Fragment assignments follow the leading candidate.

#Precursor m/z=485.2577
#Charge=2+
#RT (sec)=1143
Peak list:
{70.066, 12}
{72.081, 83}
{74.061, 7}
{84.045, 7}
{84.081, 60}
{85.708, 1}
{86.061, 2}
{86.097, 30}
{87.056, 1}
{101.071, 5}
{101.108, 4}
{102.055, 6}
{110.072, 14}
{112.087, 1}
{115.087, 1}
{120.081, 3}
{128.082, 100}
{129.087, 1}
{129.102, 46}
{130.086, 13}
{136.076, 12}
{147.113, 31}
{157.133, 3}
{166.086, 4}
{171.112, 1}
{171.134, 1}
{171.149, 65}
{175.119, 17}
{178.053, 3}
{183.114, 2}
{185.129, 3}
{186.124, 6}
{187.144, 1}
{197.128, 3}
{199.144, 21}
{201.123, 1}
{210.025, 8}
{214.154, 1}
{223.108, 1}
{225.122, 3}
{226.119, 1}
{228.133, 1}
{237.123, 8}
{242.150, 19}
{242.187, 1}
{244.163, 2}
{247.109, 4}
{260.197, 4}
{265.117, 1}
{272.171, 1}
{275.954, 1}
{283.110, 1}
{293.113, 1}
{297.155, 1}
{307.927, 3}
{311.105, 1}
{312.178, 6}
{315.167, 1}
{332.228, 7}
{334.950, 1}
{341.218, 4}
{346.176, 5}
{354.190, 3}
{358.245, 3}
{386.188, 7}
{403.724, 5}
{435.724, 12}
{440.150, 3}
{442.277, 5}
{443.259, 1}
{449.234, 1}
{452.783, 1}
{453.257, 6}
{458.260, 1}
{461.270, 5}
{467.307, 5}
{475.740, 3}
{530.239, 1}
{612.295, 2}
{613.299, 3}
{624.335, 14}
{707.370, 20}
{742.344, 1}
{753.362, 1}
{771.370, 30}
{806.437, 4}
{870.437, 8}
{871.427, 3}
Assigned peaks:
m/z 147.113: y1 +K
m/z 332.228: y3 +GK
m/z 461.270: y4 +E
m/z 624.335: y5 +Y
m/z 771.370: y6 +M[+15.9949]
m/z 386.188: y6++
m/z 870.437: y7 +V
m/z 435.724: y7++
m/z 199.144: b2 +VV
m/z 346.176: b3 +M[+15.9949]
m/z 129.102: y1-H2O
m/z 130.086: y1-NH3
m/z 443.259: y4-H2O
m/z 707.370: y6-CH4SO
m/z 753.362: y6-H2O
m/z 354.190: y6-CH4SO++
m/z 806.437: y7-CH4SO
m/z 403.724: y7-CH4SO++
m/z 171.149: a2
m/z 453.257: prec-CH4SO++
m/z 297.155: internal-EGK-H2O
m/z 315.167: internal-EGK
m/z 440.150: internal-M[+15.9949]YE
m/z 72.081: imm(V)
m/z 84.045: imm(E-H2O)
m/z 84.081: imm(K-NH3)
m/z 101.108: imm(K)
m/z 102.055: imm(E)
m/z 136.076: imm(Y)
Top hit: VVM[+15.9949]YEGKK
ID confidence: near certain
Modified residues: oxidation on M3
Calculated monoisotopic mass: 968.5001 Da
Matched intensity: 59%
Backbone bonds with an ion: 6 of 7
Protein match: Thrombospondin-1 (THBS1, P07996)
Position in protein: 1123-1130
Species: Homo sapiens
Precursor neutral mass: 968.501 Da

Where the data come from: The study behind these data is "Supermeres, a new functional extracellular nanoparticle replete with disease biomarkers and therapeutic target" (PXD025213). Organism: Homo sapiens. Digestion of the proteins employed trypsin. MS/MS on Q Exactive Plus, fragmentation by HCD.